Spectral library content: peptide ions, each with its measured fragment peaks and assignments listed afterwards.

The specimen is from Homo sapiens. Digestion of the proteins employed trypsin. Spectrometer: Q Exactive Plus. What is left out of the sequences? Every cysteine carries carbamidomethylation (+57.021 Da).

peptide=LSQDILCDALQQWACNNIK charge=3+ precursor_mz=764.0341
120.080	266	?
130.080	179	?
133.048	77	?
136.070	356	?
147.112	225	y1
152.056	135	?
159.090	570	imm. W
173.128	60	a2
201.123	132	b2
203.137	64	?
216.096	58	int SQ
228.133	106	int NI
242.149	112	int LQ
244.091	109	int QD
260.196	56	y2
276.063	157	int CD
279.132	53	?
294.180	63	?
331.124	225	int SQD
342.201	127	int DIL
347.100	263	int CDA
357.174	59	int QDI
374.238	149	y3
444.206	350	b4
460.180	145	int LCDA
488.278	67	y4
508.239	102	?
522.253	61	?
529.297	68	a5
557.292	267	b5
573.258	160	?
648.309	440	y5
666.358	71	?
670.372	77	b6
719.346	999	y6
737.424	62	?
905.424	835	y7
945.432	170	b8
1016.461	563	b9
1033.481	241	y8
Probability: 99%

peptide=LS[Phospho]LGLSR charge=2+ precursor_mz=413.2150
120.080	22	?
158.092	21	y1-NH3
175.119	72	y1
183.112	114	b2-H3PO4
184.073	69	?
245.124	56	y2-NH3
251.174	12	?
262.150	26	y2
268.128	33	?
276.727	12	?
375.233	26	y3
381.212	25	?
432.255	289	y4
545.339	90	y5
612.345	53	?
614.360	186	y6-H3PO4
642.355	999	?
Probability: 90%
Alternative assignments: IS[Phospho]LGISR (confidence 5%)

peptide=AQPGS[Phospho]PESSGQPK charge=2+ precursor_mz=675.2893
122.468	59	?
125.248	60	?
129.102	339	y1-H2O
136.061	419	?
142.489	66	?
152.056	797	?
155.082	71	int PG
183.076	102	b2-NH3
186.448	71	?
200.103	392	b2
224.103	164	?
226.155	335	y2-H2O
230.770	80	?
244.165	499	y2
272.172	143	?
277.907	83	?
313.160	96	?
322.079	376	int PGS[Phospho]
363.235	96	?
415.207	78	y8++
449.715	796	y9-H3PO4++
516.277	148	y5
526.754	316	y11-H3PO4++
575.745	999	y11++
596.315	298	?
603.308	408	y6
625.813	336	?
829.399	823	y8
Probability: 99%